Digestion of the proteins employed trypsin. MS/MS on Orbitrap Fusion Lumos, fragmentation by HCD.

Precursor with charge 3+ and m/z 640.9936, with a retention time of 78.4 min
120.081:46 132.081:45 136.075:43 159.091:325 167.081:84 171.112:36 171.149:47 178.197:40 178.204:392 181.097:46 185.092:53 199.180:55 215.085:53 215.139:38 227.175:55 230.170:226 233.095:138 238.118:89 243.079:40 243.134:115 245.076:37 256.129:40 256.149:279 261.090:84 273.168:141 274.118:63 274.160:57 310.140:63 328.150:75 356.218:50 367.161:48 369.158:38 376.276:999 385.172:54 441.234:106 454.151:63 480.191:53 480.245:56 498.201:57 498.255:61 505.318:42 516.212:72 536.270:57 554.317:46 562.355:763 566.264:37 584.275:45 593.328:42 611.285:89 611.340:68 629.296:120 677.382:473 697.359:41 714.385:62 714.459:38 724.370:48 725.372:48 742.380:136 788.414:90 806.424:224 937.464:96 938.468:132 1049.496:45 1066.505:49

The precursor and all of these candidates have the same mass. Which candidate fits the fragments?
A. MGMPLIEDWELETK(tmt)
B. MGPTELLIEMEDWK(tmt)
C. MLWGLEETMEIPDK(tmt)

Choose B, MGPTELLIEMEDWK(tmt). Matched b and y fragment ions: 1 for A, 9 for B and 1 for C.

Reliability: confident, 99%
Marked peaks: immonium W at 159.091, int. LL-CO at 199.180, int. EL-CO at 215.139, int. LL at 227.175, whole tag at 230.170, int. EM-CO at 233.095, int. GPT-H2O at 238.118, int. EM-H2O at 243.079, int. EL at 243.134, int. ED at 245.076, int. GPT at 256.129, int. EM at 261.090, y2-NH3(2+) at 273.168, int. PTE-H2O at 310.140, int. PTE at 328.150, int. ELL at 356.218, b4-H2O at 369.158, y1 at 376.276, int. GPTE at 385.172, int. PTEL at 441.234, b5-H2O at 498.201, b5 at 516.212, int. PTELL at 554.317, y2 at 562.355, b6-H2O at 611.285, b6 at 629.296, y3 at 677.382, a7 at 714.385, b7-H2O at 724.370, b7 at 742.380, y4-H2O at 788.414, y4 at 806.424, y5 at 937.464, y6 at 1066.505